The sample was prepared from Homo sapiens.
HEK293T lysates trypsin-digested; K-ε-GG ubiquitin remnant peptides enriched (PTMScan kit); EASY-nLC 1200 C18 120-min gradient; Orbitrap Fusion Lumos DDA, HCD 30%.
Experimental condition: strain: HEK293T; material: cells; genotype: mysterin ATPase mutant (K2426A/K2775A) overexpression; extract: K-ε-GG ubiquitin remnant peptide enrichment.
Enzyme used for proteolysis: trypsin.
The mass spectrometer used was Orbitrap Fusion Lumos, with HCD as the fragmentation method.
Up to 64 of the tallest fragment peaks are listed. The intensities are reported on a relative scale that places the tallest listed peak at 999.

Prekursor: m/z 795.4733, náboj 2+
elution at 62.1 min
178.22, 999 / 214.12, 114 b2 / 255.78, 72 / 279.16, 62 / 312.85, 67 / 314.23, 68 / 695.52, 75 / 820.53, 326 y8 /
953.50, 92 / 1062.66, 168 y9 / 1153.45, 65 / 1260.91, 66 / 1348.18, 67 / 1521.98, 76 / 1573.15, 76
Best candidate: NVSNLK[+114.0429]PVPLIGPK (prob. 0.60)
Measured neutral mass: 1588.932 Da